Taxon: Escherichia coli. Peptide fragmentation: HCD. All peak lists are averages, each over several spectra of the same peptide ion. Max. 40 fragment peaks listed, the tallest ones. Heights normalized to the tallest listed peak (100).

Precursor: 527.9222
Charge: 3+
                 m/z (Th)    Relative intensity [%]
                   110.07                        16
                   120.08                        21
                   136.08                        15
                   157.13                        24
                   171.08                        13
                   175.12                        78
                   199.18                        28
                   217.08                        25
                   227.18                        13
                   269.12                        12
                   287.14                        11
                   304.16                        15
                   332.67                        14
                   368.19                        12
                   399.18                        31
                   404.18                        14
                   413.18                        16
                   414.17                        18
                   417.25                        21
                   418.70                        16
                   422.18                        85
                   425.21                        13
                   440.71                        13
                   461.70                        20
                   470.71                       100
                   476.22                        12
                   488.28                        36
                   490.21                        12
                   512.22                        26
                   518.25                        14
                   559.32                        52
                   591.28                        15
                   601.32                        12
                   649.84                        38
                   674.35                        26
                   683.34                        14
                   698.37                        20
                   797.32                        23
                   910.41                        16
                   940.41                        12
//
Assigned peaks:
y1	175.12
b2	217.08
y2-NH3	287.14
y2	304.16
y3	417.25
y4	488.28
y5	559.32
y11++	591.28
y6	674.35
y13++	683.34
Sequence: TDALAVEGLDAAIER + a potassium ion in place of a proton (+37.956 Da) (site open) (confident)